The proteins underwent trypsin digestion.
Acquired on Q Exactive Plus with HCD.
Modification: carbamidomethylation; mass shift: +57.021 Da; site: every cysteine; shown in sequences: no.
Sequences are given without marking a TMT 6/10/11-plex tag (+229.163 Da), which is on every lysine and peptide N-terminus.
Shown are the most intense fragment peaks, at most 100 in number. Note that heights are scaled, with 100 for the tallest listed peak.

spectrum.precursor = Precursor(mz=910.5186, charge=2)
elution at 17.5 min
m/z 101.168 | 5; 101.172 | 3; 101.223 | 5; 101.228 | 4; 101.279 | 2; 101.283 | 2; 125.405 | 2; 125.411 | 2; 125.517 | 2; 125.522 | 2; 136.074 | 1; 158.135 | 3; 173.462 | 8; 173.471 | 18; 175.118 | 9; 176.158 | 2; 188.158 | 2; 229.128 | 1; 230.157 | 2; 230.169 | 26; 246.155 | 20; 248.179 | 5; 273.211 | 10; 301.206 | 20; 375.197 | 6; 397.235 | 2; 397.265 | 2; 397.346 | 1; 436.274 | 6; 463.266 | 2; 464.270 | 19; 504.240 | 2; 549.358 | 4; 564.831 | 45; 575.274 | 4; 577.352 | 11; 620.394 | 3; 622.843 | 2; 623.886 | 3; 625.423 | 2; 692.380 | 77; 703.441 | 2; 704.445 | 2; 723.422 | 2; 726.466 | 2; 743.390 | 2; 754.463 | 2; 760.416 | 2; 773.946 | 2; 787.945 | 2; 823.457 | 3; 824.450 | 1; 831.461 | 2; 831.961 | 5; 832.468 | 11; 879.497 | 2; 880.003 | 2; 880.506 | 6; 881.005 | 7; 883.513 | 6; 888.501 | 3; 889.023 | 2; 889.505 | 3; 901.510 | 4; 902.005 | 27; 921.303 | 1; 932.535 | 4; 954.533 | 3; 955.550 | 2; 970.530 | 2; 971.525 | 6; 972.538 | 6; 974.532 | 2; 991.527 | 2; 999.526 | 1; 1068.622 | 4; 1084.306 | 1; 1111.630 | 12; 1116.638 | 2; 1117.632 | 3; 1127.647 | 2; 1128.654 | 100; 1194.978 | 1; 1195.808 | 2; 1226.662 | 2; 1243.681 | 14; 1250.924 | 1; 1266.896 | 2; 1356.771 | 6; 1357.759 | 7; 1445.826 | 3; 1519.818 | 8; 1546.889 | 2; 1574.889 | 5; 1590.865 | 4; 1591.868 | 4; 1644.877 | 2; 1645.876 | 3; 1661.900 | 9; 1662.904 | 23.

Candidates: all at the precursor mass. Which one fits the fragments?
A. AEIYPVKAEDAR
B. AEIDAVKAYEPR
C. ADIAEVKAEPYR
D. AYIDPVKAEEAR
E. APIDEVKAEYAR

Candidate D. Matching the b and y ions to the spectrum gives 8 for A, 5 for B, 5 for C, 22 for D and 8 for E.

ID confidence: secure
Fragment assignments:
136.074: Imm-Y
175.118: y1
229.128: y2-NH3
230.169: whole tag
246.155: y2
273.211: a1
301.206: b1
375.197: y3
436.274: a2
464.270: b2
504.240: y4
549.358: a3
564.831: y8 2+
575.274: y5
577.352: b3
625.423: int(PVKA)
692.380: b4
723.422: b9 2+
754.463: int(PVKAE)
760.416: y11 2+
787.945: b10 2+
823.457: b11 2+
888.501: b6
901.510: precursor-H2O 2+
902.005: precursor-NH3 2+
932.535: y6
1111.630: y8-NH3
1128.654: y8
1226.662: y9-NH3
1243.681: y9
1356.771: y10
1445.826: b9
1519.818: y11
1546.889: a10
1574.889: b10